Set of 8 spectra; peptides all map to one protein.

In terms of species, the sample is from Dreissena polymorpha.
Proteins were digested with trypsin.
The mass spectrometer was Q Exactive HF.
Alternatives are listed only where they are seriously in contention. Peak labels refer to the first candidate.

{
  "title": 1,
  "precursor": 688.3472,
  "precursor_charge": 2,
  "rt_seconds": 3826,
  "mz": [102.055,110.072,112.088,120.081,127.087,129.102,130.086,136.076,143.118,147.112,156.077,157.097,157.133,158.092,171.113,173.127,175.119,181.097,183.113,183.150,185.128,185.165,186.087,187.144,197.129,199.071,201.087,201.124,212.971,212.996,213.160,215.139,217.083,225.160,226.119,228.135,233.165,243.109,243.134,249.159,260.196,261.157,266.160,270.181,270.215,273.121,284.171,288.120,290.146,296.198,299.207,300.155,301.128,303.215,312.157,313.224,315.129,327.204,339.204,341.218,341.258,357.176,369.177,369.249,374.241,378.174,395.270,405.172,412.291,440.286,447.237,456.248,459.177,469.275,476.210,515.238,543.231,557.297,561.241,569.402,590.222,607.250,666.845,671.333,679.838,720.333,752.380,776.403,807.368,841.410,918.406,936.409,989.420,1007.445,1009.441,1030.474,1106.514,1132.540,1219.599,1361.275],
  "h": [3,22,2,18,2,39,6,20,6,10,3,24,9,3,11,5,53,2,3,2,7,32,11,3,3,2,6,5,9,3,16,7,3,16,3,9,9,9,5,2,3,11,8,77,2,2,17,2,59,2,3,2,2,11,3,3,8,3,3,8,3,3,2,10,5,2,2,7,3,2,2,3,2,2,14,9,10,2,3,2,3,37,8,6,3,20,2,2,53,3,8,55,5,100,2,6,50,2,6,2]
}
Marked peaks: 102.055: imm. E, 112.088: imm. R-NH3, 129.102: a(2), 143.118: int. VA-CO, 157.097: b(2), 158.092: y(1)-NH3, 171.113: int. VA, 173.127: int. SI-CO, 175.119: y(1), 183.113: int. SI-H2O, 185.165: int. VI-CO, 199.071: int. ES-H2O, 201.087: int. AE, 201.124: int. SI, 213.160: int. VI, 217.083: int. ES, 270.181: b(3), 273.121: y(2)-NH3, 288.120: int. AES, 290.146: y(2), 300.155: int. VAE, 369.249: b(4), 405.172: y(3), 412.291: a(5), 440.286: b(5), 476.210: y(4), 590.222: y(5)-NH3, 607.250: y(5), 679.838: precursor-NH3^2, 720.333: y(6), 807.368: y(7), 918.406: y(8)-H2O, 936.409: y(8), 1007.445: y(9), 1106.514: y(10), 1219.599: y(11)
Peptide: GVIVAESIMADDR
ID confidence: very high, 99%

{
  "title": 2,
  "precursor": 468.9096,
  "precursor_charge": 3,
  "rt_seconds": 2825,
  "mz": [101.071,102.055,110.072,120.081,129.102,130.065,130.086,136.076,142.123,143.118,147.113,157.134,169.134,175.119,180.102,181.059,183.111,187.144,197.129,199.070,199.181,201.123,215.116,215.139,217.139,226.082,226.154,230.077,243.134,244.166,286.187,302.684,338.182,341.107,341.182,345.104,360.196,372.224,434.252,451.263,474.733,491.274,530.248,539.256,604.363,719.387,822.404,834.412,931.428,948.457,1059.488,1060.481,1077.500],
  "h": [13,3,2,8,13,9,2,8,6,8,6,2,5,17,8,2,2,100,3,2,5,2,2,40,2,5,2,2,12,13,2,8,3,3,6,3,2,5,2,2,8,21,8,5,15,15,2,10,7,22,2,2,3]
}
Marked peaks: 102.055: imm. E, 175.119: y(1), 187.144: a(2), 197.129: b(2)-H2O, 215.139: b(2), 230.077: int. ND, 243.134: int. LE, 286.187: y(2)-NH3, 302.684: y(5)^2, 345.104: int. NDD, 360.196: y(6)^2, 434.252: y(3), 474.733: y(8)^2, 491.274: y(4), 530.248: y(9)-H2O^2, 539.256: y(9)^2, 604.363: y(5), 719.387: y(6), 834.412: y(7), 931.428: y(8)-NH3, 948.457: y(8), 1059.488: y(9)-H2O, 1060.481: y(9)-NH3, 1077.500: y(9)
Peptide: TLLENDDLGMKR
ID confidence: very high, 99%

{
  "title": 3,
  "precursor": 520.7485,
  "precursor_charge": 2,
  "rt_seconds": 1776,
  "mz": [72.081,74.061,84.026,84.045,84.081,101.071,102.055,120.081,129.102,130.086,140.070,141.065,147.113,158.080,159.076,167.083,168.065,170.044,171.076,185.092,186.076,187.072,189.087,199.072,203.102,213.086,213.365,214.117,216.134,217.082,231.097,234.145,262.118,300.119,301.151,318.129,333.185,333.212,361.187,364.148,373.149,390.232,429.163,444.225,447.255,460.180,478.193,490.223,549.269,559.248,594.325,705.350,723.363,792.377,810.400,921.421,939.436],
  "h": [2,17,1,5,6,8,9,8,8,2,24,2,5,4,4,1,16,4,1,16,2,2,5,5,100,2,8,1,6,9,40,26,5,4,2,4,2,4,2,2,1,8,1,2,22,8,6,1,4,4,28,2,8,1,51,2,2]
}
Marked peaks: 72.081: imm. V, 74.061: a(1), 84.045: imm. E-H2O, 84.081: imm. K-NH3, 102.055: imm. E, 120.081: imm. F, 129.102: y(1)-H2O, 130.086: y(1)-NH3, 147.113: y(1), 189.087: int. ES-CO, 199.072: int. ES-H2O, 203.102: a(2), 213.086: b(2)-H2O, 214.117: int. GGV, 216.134: y(2)-H2O, 217.082: int. ES, 231.097: b(2), 234.145: y(2), 262.118: int. FGG, 300.119: b(3)-H2O, 301.151: int. GGVS, 318.129: b(3), 333.212: y(3), 361.187: int. FGGV, 364.148: int. SEF, 390.232: y(4), 429.163: b(4)-H2O, 447.255: y(5), 594.325: y(6), 705.350: y(7)-H2O, 723.363: y(7), 792.377: y(8)-H2O, 810.400: y(8), 921.421: y(9)-H2O, 939.436: y(9)
Peptide: TESEFGGVSK
ID confidence: very high, 99%

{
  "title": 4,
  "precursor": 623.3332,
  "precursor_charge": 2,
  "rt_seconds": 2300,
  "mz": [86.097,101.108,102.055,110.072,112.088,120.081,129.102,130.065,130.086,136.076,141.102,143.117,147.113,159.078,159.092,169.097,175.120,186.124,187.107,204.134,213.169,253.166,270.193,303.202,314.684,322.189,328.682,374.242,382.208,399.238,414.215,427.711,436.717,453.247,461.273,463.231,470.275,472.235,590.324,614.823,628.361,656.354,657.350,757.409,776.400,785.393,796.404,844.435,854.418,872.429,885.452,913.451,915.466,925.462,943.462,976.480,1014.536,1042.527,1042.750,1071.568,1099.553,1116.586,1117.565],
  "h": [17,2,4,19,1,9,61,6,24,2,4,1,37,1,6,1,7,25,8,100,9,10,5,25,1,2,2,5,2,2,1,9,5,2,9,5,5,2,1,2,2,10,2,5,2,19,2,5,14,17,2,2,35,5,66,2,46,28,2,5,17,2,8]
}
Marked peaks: 86.097: imm. L/I, 101.108: imm. K, 102.055: imm. E, 112.088: imm. R-NH3, 129.102: y(1)-H2O, 130.086: y(1)-NH3, 147.113: y(1), 159.078: int. SA, 159.092: imm. W, 186.124: y(2)-H2O, 187.107: y(2)-NH3, 204.134: y(2), 253.166: b(2)-NH3, 270.193: b(2), 303.202: y(3), 328.682: b(5)^2, 374.242: y(4), 382.208: b(3)-NH3, 399.238: b(3), 427.711: b(7)-H2O^2, 436.717: b(7)^2, 453.247: b(4)-NH3, 461.273: y(5), 463.231: b(8)-H2O^2, 470.275: b(4), 472.235: b(8)^2, 590.324: y(6), 614.823: precursor-NH3^2, 628.361: a(5), 656.354: b(5), 776.400: y(7), 785.393: b(6), 844.435: a(7), 854.418: b(7)-H2O, 872.429: b(7), 915.466: a(8), 925.462: b(8)-H2O, 943.462: b(8), 976.480: y(9), 1014.536: a(9), 1042.527: b(9), 1099.553: b(10)
Peptide: IREAWESAVGK
ID confidence: very high, 99%

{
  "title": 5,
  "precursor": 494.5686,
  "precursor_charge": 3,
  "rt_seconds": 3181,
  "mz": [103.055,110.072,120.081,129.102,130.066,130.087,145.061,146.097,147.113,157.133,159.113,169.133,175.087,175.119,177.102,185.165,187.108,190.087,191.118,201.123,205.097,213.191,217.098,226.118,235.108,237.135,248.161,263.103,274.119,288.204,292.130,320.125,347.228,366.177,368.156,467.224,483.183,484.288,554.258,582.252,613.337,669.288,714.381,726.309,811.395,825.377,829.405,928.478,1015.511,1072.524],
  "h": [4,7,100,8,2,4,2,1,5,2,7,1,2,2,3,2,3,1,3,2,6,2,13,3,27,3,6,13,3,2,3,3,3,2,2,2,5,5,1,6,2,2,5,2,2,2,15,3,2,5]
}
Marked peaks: 110.072: imm. H, 120.081: imm. F, 129.102: y(1)-H2O, 130.087: y(1)-NH3, 145.061: int. GS, 147.113: y(1), 159.113: int. SV-CO, 177.102: int. FG-CO, 187.108: int. SV, 201.123: int. VT, 205.097: int. FG, 235.108: a(2), 237.135: int. HV, 248.161: y(2), 263.103: b(2), 274.119: int. FGS-H2O, 292.130: int. FGS, 320.125: int. DFG, 347.228: y(3), 366.177: int. EHV, 368.156: int. TEH, 467.224: int. TEHV, 483.183: int. DTEH, 484.288: y(4), 613.337: y(5), 714.381: y(6), 811.395: y(7)-H2O, 829.405: y(7), 928.478: y(8), 1015.511: y(9), 1072.524: y(10)
Peptide: FDFGSVDTEHVTK
ID confidence: very high, 99%

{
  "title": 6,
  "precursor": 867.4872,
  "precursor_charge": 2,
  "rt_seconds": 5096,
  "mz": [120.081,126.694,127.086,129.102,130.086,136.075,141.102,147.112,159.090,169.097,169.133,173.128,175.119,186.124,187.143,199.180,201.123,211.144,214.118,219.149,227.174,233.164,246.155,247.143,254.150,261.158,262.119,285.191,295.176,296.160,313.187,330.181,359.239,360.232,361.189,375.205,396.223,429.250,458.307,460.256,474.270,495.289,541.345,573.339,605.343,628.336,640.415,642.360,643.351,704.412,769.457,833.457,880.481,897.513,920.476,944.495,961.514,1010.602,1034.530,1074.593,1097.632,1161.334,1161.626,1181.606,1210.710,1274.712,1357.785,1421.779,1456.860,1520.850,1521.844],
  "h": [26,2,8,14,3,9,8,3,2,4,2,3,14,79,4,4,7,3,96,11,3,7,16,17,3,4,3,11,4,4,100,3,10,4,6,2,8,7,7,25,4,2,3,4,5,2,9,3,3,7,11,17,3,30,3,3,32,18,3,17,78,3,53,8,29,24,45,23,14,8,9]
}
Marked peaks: 120.081: imm. F, 173.128: int. IS-CO, 175.119: y(1), 186.124: a(2), 201.123: int. IS, 214.118: b(2), 219.149: int. VF-CO, 233.164: int. FI-CO, 246.155: y(2), 247.143: int. VF, 261.158: int. FI, 285.191: a(3), 295.176: b(3)-H2O, 296.160: b(3)-NH3, 313.187: b(3), 359.239: y(3), 458.307: y(4), 460.256: b(4), 541.345: y(5)-CH4SO, 573.339: b(5), 605.343: y(5), 640.415: y(6)-CH4SO, 642.360: b(6)-H2O, 704.412: y(6), 769.457: y(7)-CH4SO, 833.457: y(7), 897.513: y(8)-CH4SO, 961.514: y(8), 1010.602: y(9)-CH4SO, 1074.593: y(9), 1097.632: y(10)-CH4SO, 1161.626: y(10), 1210.710: y(11)-CH4SO, 1274.712: y(11), 1357.785: y(12)-CH4SO, 1421.779: y(12), 1456.860: y(13)-CH4SO, 1520.850: y(13), 1521.844: y(13) iso1
Peptide: NVVFISIQEVM[Oxidation]VLAR
ID confidence: very high, 99%

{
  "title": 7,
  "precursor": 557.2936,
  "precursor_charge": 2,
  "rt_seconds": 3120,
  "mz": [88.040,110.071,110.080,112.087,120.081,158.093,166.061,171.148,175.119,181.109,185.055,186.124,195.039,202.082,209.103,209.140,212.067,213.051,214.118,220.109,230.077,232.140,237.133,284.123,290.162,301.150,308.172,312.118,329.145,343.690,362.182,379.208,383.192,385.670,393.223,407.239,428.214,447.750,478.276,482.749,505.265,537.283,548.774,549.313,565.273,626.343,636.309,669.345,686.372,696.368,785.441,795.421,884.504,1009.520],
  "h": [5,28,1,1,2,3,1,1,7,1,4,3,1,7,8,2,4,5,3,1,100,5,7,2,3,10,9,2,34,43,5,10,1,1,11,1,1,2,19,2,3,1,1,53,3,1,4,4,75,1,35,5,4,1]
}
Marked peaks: 88.040: a(1), 110.071: imm. H, 112.087: imm. R-NH3, 120.081: imm. F, 158.093: y(1)-NH3, 175.119: y(1), 181.109: int. HA-CO, 186.124: int. NV-CO, 202.082: a(2), 209.103: int. HA, 209.140: int. VH-CO, 212.067: b(2)-H2O, 213.051: b(2)-NH3, 214.118: int. NV, 230.077: b(2), 232.140: y(2), 237.133: int. VH, 301.150: a(3), 308.172: int. VHA, 312.118: b(3)-NH3, 329.145: b(3), 343.690: y(6)^2, 362.182: y(3)-NH3, 379.208: y(3), 393.223: y(7)^2, 407.239: int. VVHA, 428.214: b(4), 478.276: y(4), 548.774: precursor-NH3^2, 549.313: y(5), 565.273: b(5), 636.309: b(6), 669.345: y(6)-NH3, 686.372: y(6), 785.441: y(7), 884.504: y(8)
Peptide: DNVVHAVFGR
ID confidence: very high, 99%

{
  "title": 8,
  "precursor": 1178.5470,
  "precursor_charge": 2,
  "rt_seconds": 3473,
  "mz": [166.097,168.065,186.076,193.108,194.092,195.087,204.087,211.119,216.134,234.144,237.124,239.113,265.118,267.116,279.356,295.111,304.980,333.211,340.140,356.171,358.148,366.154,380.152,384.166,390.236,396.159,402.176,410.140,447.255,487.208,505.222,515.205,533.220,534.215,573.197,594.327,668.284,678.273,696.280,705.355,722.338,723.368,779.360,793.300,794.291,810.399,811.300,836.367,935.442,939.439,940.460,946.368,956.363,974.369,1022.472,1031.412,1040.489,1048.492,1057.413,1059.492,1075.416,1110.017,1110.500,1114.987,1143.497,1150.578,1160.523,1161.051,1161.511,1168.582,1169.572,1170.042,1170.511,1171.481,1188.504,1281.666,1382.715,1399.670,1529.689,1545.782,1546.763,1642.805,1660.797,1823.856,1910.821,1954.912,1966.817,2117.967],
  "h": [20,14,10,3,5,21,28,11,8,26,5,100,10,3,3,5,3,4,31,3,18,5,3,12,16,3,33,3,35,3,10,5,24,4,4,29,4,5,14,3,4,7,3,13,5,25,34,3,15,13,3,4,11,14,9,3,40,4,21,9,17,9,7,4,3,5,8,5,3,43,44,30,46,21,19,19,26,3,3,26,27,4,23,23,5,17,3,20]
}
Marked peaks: 211.119: a(2), 216.134: y(2)-H2O, 234.144: y(2), 237.124: int. TY-CO, 239.113: b(2), 265.118: int. TY, 267.116: int. YM-CO, 295.111: int. YM, 333.211: y(3), 384.166: b(3)-H2O, 390.236: y(4), 396.159: int. TYM, 402.176: b(3), 410.140: int. MYD, 447.255: y(5), 505.222: a(4), 515.205: b(4)-H2O, 533.220: b(4), 573.197: int. YMYD, 594.327: y(6), 668.284: a(5), 678.273: b(5)-H2O, 696.280: b(5), 705.355: y(7)-H2O, 723.368: y(7), 793.300: b(6)-H2O, 810.399: y(8), 811.300: b(6), 939.439: y(9), 956.363: b(7)-H2O, 974.369: b(7), 1022.472: y(10)-H2O, 1040.489: y(10), 1057.413: b(8)-H2O, 1059.492: y(18)^2, 1075.416: b(8), 1110.017: y(19)^2, 1150.578: y(11)-H2O, 1168.582: y(11), 1170.042: precursor-NH3^2, 1188.504: b(9), 1281.666: y(12), 1382.715: y(13), 1545.782: y(14), 1642.805: y(15)-H2O, 1660.797: y(15), 1823.856: y(16), 1954.912: y(17), 2117.967: y(18)
Peptide: HTYMYDYTIKTESEFGGVSK
ID confidence: very high, 99%

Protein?
Vitellogenin domain-containing protein (DPMN_192633, A0A9D4BFA6).